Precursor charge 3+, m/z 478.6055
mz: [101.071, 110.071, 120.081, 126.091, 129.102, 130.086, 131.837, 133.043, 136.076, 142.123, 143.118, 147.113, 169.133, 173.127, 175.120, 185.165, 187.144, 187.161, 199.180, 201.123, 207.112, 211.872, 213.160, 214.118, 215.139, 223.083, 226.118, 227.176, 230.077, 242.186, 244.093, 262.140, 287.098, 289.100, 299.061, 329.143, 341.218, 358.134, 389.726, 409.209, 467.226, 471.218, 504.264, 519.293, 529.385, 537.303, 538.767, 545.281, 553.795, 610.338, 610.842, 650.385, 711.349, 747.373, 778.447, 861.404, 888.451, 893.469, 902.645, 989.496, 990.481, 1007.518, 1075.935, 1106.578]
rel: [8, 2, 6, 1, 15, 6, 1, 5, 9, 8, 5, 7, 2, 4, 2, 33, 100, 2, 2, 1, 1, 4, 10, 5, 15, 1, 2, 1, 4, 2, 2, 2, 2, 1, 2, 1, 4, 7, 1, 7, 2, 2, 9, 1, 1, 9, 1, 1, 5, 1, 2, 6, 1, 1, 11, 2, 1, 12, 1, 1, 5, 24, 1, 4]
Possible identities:
* TIIVNDGAIKFDK: 99%
PTMs: none | Calculated mass: 1432.7926 Da | Bond coverage: 10 of 12 | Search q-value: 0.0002 | From protein: Oxidoreductase (CD630_16230, Q186H7) | Protein positions: 542-554 | Taxon: Clostridioides difficile | Neutral mass: 1432.795 Da | Stretches of unproven order: T1-I2, G7-A8
Ions assigned: 147.113 y1; 262.140 y2; 409.209 y3; 537.303 y4; 650.385 y5; 778.447 y7; 389.726 y7++; 893.469 y8; 1007.518 y9; 504.264 y9++; 1106.578 y10; 553.795 y10++; 610.338 y11++; 215.139 b2; 129.102 y1-H2O; 130.086 y1-NH3; 519.293 y4-H2O; 989.496 y9-H2O; 990.481 y9-NH3; 545.281 y10-NH3++; 187.144 a2; 185.165 internal IV-CO; 199.180 internal II-CO; 213.160 internal IV; 214.118 internal VN; 227.176 internal II; 230.077 internal ND; 242.186 internal IK; 244.093 internal DGA; 287.098 internal NDG; 358.134 internal NDGA; 120.081 imm F; 610.842 y11++ iso1

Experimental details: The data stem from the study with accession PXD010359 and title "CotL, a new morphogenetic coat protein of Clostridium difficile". Source organism: Clostridioides difficile 630. The sample: strain: 630; material: spores; extract: total spore proteins, urea 8 M. The sample was digested using trypsin. Instrument: Q Exactive HF (fragmentation by HCD).